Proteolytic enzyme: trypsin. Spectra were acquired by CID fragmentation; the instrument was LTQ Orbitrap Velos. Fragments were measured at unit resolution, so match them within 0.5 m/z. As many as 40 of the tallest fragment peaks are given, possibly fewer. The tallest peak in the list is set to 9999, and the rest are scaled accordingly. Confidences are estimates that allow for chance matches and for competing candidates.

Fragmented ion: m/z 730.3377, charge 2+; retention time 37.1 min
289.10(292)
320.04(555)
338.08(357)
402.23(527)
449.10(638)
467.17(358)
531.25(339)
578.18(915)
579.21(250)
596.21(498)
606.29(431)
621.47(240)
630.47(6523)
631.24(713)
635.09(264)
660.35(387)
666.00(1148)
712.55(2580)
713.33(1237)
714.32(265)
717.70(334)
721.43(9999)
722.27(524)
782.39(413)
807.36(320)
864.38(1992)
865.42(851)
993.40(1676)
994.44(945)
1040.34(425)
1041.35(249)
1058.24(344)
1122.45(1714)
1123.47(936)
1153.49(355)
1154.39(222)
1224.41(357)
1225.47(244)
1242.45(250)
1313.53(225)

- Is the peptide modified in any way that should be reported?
  None.

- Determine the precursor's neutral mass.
  Mass (neutral) 1458.661 Da, computed as (m/z − 1.00728) × 2.

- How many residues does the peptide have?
  Its length is 13 residues.

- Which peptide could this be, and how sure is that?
  EAHEEGFEEIAAK
Conf.: 99%

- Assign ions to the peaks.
  precursor-H2O^2: 721.43
y11^2: 630.47
y8: 864.38
y10: 1122.45
y9: 993.40
y12^2: 666.00
y9 M+1: 994.44
y10 M+1: 1123.47
b5-H2O: 578.18
y8 M+1: 865.42
b4-H2O: 449.10
b3-H2O: 320.04
y4: 402.23
b5: 596.21
b9-H2O: 1040.34
b7-H2O: 782.39
y6: 660.35
b4: 467.17
b11-H2O: 1224.41
b3: 338.08
b10-H2O: 1153.49
b9: 1058.24
y5: 531.25
y7: 807.36
y3: 289.10
b11: 1242.45
b5-H2O M+1: 579.21
b10-H2O M+1: 1154.39

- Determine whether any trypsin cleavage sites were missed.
  It has none.

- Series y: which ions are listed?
  y3, y4, y5, y6, y7, y8, y9, y10, y11 and y12.